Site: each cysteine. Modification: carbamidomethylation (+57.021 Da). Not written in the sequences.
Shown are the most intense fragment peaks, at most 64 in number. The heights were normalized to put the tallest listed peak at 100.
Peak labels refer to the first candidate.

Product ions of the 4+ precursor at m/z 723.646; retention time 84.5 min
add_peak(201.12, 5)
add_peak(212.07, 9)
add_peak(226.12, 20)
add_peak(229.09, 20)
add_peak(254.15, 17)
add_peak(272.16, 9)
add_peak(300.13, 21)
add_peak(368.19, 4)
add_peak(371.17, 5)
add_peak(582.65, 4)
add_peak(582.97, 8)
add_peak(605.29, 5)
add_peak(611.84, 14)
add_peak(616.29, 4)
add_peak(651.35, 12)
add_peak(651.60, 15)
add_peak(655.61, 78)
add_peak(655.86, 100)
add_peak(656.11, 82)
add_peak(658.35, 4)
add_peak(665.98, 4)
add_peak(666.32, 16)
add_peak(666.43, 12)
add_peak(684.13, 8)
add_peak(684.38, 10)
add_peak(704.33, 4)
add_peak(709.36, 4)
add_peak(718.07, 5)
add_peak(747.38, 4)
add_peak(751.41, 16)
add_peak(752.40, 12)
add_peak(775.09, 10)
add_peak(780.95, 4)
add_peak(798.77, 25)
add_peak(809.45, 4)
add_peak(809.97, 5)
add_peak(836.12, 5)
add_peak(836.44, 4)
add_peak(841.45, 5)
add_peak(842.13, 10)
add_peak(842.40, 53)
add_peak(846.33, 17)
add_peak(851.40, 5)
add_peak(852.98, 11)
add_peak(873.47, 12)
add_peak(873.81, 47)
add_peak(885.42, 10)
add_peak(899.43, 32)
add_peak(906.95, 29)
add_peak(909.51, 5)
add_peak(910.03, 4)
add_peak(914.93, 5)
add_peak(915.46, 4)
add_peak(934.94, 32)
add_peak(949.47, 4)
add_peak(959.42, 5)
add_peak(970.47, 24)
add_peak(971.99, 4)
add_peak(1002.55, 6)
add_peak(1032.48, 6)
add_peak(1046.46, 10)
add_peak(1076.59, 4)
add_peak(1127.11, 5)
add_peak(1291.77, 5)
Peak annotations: y11(2+) 611.84; y14(2+) +PLK 780.95; y15(2+) +G 809.45; y16(2+) +S 852.98; y17(2+) +L 909.51; y19(2+) +GE 1002.55; y21(3+) +TF 751.41; y22(3+) +A 775.09; y23(3+) +A 798.77; y24(3+) +Q 841.45; y25(4+) +P 655.61; b3 +ASL 272.16; b26(3+) 873.81; b3-18 254.15; y25(4+) M+1 655.86; y25(4+) M+2 656.11
Interpretation: ASLPQAATFGELSGPLKPGSPYRPPVPR with an M+1 precursor
Reliability: 0.90
Modified residues: none; Matched intensity: 46%; Cleavages seen: 12 of 27; Protein's organism: Homo sapiens; Measured neutral mass: 2890.555 Da (M+1 peak); Order not shown by the fragments: A1-L3, T8-F9, G10-E11, P15-K17, P18-V26, P27-R28

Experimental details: Sample from Homo sapiens. Recorded for this sample: strain: U2OS; treatment: hydroxyurea; time: 2 h; extract: His10-SUMO-2 conjugate purification (denaturing). The digesting enzyme was trypsin. Fragmentation technique: HCD.